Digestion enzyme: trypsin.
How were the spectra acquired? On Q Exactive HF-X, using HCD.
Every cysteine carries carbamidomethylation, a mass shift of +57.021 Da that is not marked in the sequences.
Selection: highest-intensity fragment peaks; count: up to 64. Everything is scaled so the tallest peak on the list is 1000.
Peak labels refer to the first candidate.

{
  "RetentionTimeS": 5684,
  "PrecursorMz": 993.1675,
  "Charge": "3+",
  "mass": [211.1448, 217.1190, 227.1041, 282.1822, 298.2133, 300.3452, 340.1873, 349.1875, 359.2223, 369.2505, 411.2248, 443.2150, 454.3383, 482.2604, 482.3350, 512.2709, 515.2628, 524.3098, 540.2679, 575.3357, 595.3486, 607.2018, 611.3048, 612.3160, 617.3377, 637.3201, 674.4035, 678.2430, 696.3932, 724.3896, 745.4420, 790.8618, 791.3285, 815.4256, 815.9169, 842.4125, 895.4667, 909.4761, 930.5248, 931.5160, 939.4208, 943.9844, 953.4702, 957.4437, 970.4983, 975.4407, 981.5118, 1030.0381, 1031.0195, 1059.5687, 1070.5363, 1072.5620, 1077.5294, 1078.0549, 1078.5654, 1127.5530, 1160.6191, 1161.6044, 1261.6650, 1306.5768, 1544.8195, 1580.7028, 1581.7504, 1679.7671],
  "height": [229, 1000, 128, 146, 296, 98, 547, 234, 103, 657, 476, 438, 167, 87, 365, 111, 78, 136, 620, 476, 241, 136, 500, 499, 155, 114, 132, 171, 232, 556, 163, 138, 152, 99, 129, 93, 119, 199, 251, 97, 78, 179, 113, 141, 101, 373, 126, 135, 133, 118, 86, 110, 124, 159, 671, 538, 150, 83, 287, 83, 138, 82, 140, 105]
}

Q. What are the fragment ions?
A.
mz,ion
217.1190,y2 +PT
443.2150,y4 +PE
575.3357,y5 +K(+4)
674.4035,y6 +V
745.4420,y7 +A
930.5248,y9 +GQ
1059.5687,y10 +E
1160.6191,y11 +T
1261.6650,y12 +T
1544.8195,y15 +PSV
953.4702,y18²⁺ +PPS(ph)
1127.5530,y22²⁺
282.1822,b3 +ALP
524.3098,b5 +LE
595.3486,b6 +A
724.3896,b7 +E
1072.5620,b11
981.5118,y20-H3PO4²⁺
1030.0381,y21-H3PO4²⁺
1078.5654,y22-H3PO4²⁺
696.3932,a7
340.1873,internal-PLE
349.1875,internal-PPPG
359.2223,internal-K(+4)PE
411.2248,internal-PLEA
540.2679,internal-PLEAE
637.3201,internal-PLEAEP

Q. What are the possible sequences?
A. ALPLEAEPPPGPPS(ph)PSVTTEGQAVK(+4)PEPT
Confidence in the match: very likely
Other contenders: none

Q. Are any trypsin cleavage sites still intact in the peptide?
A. No.

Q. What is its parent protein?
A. Zinc finger protein 276 (ZNF276, Q8N554), residues 586 to 614.

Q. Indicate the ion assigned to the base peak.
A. The ion y2 accounts for m/z 217.1190: the last 2 residues (PT), charge 1+.